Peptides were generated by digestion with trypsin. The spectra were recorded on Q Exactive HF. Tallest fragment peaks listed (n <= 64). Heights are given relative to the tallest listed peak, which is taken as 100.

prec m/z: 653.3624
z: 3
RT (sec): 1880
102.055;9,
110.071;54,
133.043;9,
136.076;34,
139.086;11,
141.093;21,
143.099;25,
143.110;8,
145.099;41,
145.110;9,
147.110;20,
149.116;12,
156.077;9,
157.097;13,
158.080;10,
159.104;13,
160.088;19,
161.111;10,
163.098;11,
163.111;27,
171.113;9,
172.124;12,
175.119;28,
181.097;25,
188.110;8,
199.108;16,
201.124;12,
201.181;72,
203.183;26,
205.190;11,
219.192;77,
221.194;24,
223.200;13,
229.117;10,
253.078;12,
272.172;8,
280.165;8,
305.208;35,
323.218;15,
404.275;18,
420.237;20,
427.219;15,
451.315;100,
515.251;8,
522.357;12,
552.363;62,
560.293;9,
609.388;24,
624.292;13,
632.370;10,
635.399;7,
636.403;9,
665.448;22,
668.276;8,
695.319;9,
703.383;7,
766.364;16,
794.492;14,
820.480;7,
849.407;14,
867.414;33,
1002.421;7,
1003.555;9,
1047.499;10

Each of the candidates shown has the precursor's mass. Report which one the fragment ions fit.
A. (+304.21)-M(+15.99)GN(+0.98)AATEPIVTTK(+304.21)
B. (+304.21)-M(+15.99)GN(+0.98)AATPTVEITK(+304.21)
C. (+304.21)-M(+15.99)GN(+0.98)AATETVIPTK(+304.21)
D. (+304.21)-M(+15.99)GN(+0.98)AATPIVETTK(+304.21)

The peptide is (+304.21)-M(+15.99)GN(+0.98)AATPTVEITK(+304.21) (B). Matches (b and y ions) = 6 for A, 8 for B, 6 for C and 6 for D.

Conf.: 0.98
Peak labels:
102.055 immonium E
305.208 cleaved tag
427.219 PTVE internal
451.315 y1
552.363 y2
560.293 b3-CH4SO
624.292 b3
632.370 y9++
665.448 y3
766.364 b5
794.492 y4
849.407 b6-H2O
867.414 b6
1047.499 b8-H2O